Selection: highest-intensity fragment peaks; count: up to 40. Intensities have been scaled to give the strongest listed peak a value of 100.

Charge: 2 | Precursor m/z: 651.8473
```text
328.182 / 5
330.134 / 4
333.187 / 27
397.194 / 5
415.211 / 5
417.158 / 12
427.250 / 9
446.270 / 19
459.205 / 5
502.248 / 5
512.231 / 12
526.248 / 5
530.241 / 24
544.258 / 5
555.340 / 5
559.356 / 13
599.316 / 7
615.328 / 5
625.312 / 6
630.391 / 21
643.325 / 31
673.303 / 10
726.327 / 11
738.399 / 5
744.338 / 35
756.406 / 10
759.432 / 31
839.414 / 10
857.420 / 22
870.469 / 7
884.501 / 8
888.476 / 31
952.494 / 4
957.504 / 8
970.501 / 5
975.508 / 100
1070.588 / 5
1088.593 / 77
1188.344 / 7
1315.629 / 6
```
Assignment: DVLSEEAILKW, probability 0.99
Mods: none; Elemental formula: C60H95N13O19; Precursor mass error: -5.1 ppm; Share of listed intensity explained: 82%; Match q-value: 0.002; Neutral mass: 1301.680 Da; Residues the ladder does not order: D1-V2, K10-W11
Annotated peaks: 333.187 (y2) | 446.270 (y3) | 559.356 (y4) | 630.391 (y5) | 759.432 (y6) | 888.476 (y7) | 975.508 (y8) | 1088.593 (y9) | 328.182 (b3) | 415.211 (b4) | 544.258 (b5) | 673.303 (b6) | 744.338 (b7) | 857.420 (b8) | 970.501 (b9) | 870.469 (y7-18) | 957.504 (y8-18) | 1070.588 (y9-18) | 526.248 (b5-18) | 726.327 (b7-18) | 839.414 (b8-18) | 952.494 (b9-18) | 643.325 (precursor-17^2) | 417.158 (int SEEA) | 427.250 (int EAIL) | 459.205 (int LSEE)

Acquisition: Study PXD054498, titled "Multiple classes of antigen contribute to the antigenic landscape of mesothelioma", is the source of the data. Source organism: Homo sapiens. Sample details: material: pleural effusion cells; clinical group: epithelioid malignant pleural mesothelioma; extract: HLA class I peptides (W6/32 immunoprecipitation). The peptides were not produced by a protease digestion step. The measurements were made on Bruker Daltonics timsTOF series.